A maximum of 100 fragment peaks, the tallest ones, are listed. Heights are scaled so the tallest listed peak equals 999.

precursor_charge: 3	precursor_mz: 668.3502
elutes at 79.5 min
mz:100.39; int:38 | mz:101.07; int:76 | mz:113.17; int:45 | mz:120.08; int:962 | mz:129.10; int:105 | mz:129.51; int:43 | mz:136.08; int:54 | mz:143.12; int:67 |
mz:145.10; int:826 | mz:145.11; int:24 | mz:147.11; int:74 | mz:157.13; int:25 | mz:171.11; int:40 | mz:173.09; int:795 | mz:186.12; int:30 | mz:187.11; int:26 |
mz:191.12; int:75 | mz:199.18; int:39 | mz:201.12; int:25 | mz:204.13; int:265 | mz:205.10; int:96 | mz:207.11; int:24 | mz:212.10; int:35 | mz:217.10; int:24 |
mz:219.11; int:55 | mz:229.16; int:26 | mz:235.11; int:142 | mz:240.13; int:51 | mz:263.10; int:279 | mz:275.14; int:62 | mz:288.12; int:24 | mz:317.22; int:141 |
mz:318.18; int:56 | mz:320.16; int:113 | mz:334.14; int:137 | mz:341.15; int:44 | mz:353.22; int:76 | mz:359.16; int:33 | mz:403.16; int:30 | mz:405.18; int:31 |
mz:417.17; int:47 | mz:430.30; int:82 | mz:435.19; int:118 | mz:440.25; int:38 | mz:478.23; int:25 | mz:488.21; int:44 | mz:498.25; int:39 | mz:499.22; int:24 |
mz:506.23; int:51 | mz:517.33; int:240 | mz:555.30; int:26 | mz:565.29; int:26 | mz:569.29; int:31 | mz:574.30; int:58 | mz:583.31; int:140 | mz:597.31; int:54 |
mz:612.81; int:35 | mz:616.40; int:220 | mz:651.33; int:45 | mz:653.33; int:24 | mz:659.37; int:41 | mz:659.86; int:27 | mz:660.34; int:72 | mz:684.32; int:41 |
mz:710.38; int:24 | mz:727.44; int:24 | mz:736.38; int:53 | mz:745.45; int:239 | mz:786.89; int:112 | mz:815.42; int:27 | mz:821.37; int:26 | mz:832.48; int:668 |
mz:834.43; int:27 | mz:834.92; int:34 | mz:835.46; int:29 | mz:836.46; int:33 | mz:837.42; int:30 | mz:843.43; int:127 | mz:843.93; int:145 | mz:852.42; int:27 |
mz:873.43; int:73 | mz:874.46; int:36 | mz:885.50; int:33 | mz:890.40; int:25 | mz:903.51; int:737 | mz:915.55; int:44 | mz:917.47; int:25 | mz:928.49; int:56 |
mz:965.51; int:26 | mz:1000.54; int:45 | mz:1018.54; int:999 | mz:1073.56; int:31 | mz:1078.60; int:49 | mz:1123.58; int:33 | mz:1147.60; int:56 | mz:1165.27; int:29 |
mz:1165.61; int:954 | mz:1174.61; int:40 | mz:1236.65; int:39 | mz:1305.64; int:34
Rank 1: FGILD(-18.01)GLMTTVHSTTATQK (prob. 70%); alternatively anything else (prob. 30%)
Ions assigned: 101.07 immonium Q, 120.08 immonium F, 129.10 y1-H2O, 147.11 y1, 205.10 b2, 318.18 b3, 653.33 y12++, 736.38 y7, 786.89 y15++, 834.43 y16-H2O++, 834.92 y16-NH3++, 843.43 y16++, 843.93 y16++ isotope, 928.49 y18++, 1073.56 y10, 1174.61 y11, 1305.64 y12

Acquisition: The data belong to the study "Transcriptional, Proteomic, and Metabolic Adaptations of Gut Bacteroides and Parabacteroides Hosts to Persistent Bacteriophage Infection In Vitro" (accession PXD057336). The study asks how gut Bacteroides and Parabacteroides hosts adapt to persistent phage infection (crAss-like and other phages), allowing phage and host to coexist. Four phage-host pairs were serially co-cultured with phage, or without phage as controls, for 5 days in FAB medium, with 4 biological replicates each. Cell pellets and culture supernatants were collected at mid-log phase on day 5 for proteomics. For digestion, trypsin was used. Fragment spectra were generated by HCD and measured on Orbitrap Exploris 480.